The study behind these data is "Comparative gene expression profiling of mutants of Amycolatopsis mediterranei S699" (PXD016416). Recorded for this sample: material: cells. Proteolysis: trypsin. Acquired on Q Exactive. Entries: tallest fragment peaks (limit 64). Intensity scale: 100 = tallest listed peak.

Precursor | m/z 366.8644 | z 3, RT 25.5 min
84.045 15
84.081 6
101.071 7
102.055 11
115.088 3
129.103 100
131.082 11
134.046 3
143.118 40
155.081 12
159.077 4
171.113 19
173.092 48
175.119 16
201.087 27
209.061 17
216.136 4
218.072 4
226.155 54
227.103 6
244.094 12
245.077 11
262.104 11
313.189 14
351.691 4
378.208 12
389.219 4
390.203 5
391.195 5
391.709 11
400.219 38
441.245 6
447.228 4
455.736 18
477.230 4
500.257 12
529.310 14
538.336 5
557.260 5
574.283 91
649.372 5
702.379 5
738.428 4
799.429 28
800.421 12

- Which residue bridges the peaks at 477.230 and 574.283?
  Gap of 97.053 observed, consistent with residue mass 97.053 for proline (P).

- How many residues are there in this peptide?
  Residues: 10.

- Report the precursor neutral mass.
  M = (m/z − 1.00728) × 3 = 1097.571 Da.

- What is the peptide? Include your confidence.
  {"VAEPKPSKQD": 0.99}

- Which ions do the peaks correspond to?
  84.045 [imm E-H2O], 84.081 [imm K-NH3], 101.071 [imm Q], 102.055 [imm E], 134.046 [y1], 143.118 [a2], 171.113 [b2], 173.092 [int(AE-CO)], 201.087 [int(AE)], 216.136 [int(SK)], 226.155 [int(PK)], 227.103 [int(EP)], 244.094 [y2-H2O], 245.077 [y2-NH3], 262.104 [y2], 313.189 [int(KPS)], 351.691 [y6++], 390.203 [y3], 391.709 [y7-NH3++], 400.219 [y7++], 441.245 [int(PSKQ)], 455.736 [y8-H2O++], 477.230 [y4], 500.257 [y9++], 538.336 [int(PKPSK)], 557.260 [y5-NH3], 574.283 [y5], 702.379 [y6], 799.429 [y7]